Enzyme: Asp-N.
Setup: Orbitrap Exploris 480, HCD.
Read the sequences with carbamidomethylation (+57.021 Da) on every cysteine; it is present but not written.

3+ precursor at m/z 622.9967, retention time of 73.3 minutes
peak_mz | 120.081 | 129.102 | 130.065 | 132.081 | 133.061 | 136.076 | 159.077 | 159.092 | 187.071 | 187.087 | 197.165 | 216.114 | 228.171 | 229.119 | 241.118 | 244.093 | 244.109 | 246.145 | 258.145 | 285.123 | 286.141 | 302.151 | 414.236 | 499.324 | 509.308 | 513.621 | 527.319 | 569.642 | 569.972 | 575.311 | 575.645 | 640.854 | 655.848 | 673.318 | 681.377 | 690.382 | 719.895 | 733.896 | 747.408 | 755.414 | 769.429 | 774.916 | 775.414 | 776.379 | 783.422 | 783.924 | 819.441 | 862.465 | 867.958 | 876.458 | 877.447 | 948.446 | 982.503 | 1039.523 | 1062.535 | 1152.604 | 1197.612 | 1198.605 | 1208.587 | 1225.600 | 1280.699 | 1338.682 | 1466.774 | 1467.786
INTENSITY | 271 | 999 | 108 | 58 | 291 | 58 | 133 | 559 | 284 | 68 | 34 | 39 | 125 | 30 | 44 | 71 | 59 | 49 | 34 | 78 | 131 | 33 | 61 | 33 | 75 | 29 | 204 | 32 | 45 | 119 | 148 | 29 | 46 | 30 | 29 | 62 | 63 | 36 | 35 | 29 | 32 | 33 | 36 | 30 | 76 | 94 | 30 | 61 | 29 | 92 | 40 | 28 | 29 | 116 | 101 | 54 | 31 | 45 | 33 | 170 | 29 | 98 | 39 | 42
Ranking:
  DAVKIYGKTKEQFGWP	0.99
PTMs: none
Chemical formula: C88H131N21O24
Calculated monoisotopic mass: 1865.9676 Da
Mass error: +0.4 ppm
Bonds covered: 9 of 15
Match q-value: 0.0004
Observed mass: 1865.968 Da
Annotation:
302.151	y2
187.071	b2
286.141	b3
414.236	b4
527.319	b5
690.382	b6
747.408	b7
681.377	b12++
783.422	b14++
876.458	b15++
509.308	b5-H2O
159.077	a2
258.145	a3
499.324	a5
120.081	Imm-F
136.076	Imm-Y
159.092	Imm-W
783.924	b14++ M+1